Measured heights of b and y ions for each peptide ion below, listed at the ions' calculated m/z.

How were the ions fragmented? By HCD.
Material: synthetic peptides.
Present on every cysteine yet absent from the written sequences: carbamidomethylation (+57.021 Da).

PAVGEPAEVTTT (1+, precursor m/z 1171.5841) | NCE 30
169.10	47	b2
268.17	27	b3
325.19	13	b4
454.23	100	b5
551.28	10	b6
622.32	25	b7
718.36	77	y7
751.36	70	b8
850.43	46	b9
951.48	17	b10
1052.53	7	b11

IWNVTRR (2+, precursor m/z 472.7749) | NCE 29
175.12	74	y1
300.17	40	b2
323.19	23	y5++
414.21	17	b3
416.23	100	y6++
432.27	14	y3
531.34	6	y4
645.38	51	y5
770.43	34	b6
831.46	17	y6

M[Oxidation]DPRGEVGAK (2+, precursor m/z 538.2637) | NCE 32
147.11	7	y1
218.15	2	y2
263.07	2	b2
275.17	3	y3
374.24	4	y4
407.23	100	y8++
702.29	3	b6
801.36	1	b7
813.46	3	y8
858.38	3	b8
929.41	4	b9

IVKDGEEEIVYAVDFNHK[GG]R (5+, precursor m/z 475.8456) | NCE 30
175.12	13	y1
213.16	12	b2
277.66	5	y3++
334.68	5	y4++
386.20	4	b7++
408.22	23	y5++
417.26	14	y2
421.88	3	y9+++
450.72	27	b8++
456.28	3	b4
465.73	63	y6++
507.26	12	b9++
515.26	72	y7++
550.78	100	y8++
554.32	19	y3
556.80	3	b10++
632.32	86	y9++
642.35	5	b6
668.36	27	y4
681.85	6	y10++
738.39	2	y11++
771.39	10	b7
815.43	18	y5
900.43	77	b8
930.45	33	y6
1013.51	22	b9
1029.52	10	y7
1100.56	2	y8
1112.58	5	b10